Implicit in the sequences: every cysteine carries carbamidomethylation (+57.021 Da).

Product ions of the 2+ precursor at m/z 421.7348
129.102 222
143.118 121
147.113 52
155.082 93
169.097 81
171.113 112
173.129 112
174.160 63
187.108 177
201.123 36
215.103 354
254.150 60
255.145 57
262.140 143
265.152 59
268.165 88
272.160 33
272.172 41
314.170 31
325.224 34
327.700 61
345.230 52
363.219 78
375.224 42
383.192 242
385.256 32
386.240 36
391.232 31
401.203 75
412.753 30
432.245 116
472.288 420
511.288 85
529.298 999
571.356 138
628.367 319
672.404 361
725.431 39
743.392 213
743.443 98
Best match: VDVPGIDK
Conf.: high, 99%
Runners-up: n/a
Mods: none
Chemical formula: C37H63N9O13
Calculated monoisotopic mass: 841.4545 Da
Mass error: +0.6 ppm
Intensity explained: 65%
Bonds covered: 7 of 7
Order not shown by the fragments: none
Peak identities:
- y1-H2O, 129.10
- int. GI-CO, 143.12
- y1, 147.11
- int. PG, 155.08
- int. GI, 171.11
- a2, 187.11
- b2, 215.10
- int. VPG, 254.15
- y2, 262.14
- y5 2+, 265.15
- int. PGI, 268.17
- b3, 314.17
- y3, 375.22
- int. PGID, 383.19
- y4, 432.25
- y5-H2O, 511.29
- y5, 529.30
- y6, 628.37
- y7, 743.39

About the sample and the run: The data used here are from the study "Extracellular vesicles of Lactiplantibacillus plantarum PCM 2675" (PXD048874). The sample: organism: Lactiplantibacillus plantarum; strain: PCM 2675; material: extracellular vesicles; medium: MRS agar. Proteolysis was carried out with trypsin. MS used: Q Exactive HF.